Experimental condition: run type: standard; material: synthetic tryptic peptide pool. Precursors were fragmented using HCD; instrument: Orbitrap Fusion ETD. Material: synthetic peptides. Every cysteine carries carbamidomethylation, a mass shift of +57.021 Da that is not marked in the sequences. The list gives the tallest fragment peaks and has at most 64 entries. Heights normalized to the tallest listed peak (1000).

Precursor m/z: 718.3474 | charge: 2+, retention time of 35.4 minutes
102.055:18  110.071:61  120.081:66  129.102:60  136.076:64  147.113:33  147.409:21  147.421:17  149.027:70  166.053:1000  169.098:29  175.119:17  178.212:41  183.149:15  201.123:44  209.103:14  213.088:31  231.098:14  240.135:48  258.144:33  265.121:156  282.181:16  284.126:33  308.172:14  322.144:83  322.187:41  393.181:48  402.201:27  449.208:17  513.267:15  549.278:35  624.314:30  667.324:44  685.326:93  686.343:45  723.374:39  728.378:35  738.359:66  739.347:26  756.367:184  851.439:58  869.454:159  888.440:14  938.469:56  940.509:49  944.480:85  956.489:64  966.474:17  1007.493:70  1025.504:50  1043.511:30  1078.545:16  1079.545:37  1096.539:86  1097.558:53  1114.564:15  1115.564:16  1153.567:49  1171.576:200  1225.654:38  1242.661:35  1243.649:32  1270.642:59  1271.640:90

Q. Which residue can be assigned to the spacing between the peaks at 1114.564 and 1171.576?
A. The difference is 57.012, which corresponds to glycine (G), residue mass 57.021.

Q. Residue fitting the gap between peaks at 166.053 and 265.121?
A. Measured gap 99.068 versus residue mass 99.068: a match to valine (V).

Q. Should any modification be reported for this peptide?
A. Yes. Mods: oxidation on M14.

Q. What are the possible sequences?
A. ETAFVHAISSAGVM[+15.9949]
Confidence: 0.99

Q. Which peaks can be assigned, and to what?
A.
102.055	a1
110.071	immonium H
120.081	immonium F
166.053	y1
201.123	y2-CH4SO
209.103	int HA
213.088	b2-H2O
231.098	b2
258.144	y3-CH4SO
265.121	y2
284.126	b3-H2O
308.172	int VHA
322.144	y3
322.187	int HAI
393.181	y4
449.208	b4
667.324	b6-H2O
685.326	b6
686.343	parent-CH4SO^2
728.378	a7
738.359	b7-H2O
756.367	b7
851.439	b8-H2O
869.454	b8
888.440	y9
938.469	b9-H2O
956.489	b9
1025.504	b10-H2O
1043.511	b10
1096.539	b11-H2O
1097.558	b11-H2O 13C
1114.564	b11
1115.564	b11 13C
1153.567	b12-H2O
1171.576	b12
1242.661	a13
1243.649	a13 13C
1270.642	b13
1271.640	b13 13C

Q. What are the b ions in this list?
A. b2, b4, b6, b7, b8, b9, b10, b11, b12 and b13.